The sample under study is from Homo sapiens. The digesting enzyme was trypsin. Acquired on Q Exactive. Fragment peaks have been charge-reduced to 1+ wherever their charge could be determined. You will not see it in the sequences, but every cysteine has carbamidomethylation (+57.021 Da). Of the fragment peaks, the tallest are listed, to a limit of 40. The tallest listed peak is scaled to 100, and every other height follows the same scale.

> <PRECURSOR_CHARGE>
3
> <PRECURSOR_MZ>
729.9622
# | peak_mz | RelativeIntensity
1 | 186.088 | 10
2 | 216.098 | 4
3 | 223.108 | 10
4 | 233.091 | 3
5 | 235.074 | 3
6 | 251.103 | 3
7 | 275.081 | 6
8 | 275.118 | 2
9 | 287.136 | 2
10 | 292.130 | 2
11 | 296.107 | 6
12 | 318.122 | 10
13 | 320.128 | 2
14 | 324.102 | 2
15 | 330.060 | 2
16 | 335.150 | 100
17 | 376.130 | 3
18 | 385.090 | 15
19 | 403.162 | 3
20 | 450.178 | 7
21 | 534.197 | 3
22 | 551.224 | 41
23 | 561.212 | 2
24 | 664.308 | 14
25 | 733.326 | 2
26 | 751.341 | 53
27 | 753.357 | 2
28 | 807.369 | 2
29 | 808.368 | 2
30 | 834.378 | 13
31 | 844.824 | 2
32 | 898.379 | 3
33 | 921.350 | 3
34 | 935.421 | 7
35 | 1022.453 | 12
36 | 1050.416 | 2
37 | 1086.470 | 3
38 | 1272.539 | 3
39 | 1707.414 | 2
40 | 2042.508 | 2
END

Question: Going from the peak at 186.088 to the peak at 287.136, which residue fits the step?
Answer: The two peaks differ by 101.048; this matches threonine (T), residue mass 101.048.

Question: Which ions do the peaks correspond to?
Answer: 335.15: y2, 751.34: y6, 551.22: y4, 664.31: y5, 834.38: y7-CH4SO, 1022.45: y9-CH4SO, 318.12: y2-NH3, 186.09: b2, 223.11: internal SY-CO, 935.42: y8-CH4SO, 450.18: y3, 296.11: internal CY-CO, 275.08: internal NC, 216.10: internal TN, 921.35: b8-H2O, 235.07: internal M[Oxidation]S, 1086.47: y9, 898.38: y7, 233.09: internal SY-H2O, 251.10: internal SY, 376.13: internal TNC, 534.20: y4-NH3, 561.21: b5, 287.14: b3, 733.33: y6-H2O, 324.10: internal CY, 292.13: internal YQ

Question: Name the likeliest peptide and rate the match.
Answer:
  GQTNCYQSYSTM[Oxidation]SITDCR, 99%

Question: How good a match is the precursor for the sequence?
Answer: Theoretical m/z = 729.9628, thus error = -0.9 ppm.